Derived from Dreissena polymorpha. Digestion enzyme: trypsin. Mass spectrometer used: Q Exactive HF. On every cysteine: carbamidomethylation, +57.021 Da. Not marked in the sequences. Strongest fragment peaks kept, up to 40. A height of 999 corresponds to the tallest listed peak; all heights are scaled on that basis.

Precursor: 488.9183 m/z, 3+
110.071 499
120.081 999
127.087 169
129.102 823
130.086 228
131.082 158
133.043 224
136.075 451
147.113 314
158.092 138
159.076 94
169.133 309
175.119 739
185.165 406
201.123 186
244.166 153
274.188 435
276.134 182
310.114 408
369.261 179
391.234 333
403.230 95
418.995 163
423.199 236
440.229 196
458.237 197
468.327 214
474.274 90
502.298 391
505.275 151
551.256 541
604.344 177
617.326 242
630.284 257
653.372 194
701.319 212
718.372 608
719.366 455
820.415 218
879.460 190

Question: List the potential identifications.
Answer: DGHIQPVTDVEVR (firm)

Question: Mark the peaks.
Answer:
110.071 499 imm H
120.081 999 unassigned
127.087 169 unassigned
129.102 823 unassigned
130.086 228 unassigned
131.082 158 unassigned
133.043 224 unassigned
136.075 451 unassigned
147.113 314 unassigned
158.092 138 y1-NH3+
159.076 94 unassigned
169.133 309 unassigned
175.119 739 y1+
185.165 406 unassigned
201.123 186 unassigned
244.166 153 unassigned
274.188 435 y2+
276.134 182 b5++
310.114 408 b3+
369.261 179 unassigned
391.234 333 unassigned
403.230 95 y3+
418.995 163 unassigned
423.199 236 b4+
440.229 196 unassigned
458.237 197 unassigned
468.327 214 unassigned
474.274 90 unassigned
502.298 391 y4+
505.275 151 unassigned
551.256 541 b5+
604.344 177 unassigned
617.326 242 y5+
630.284 257 unassigned
653.372 194 unassigned
701.319 212 unassigned
718.372 608 y6+
719.366 455 unassigned
820.415 218 unassigned
879.460 190 unassigned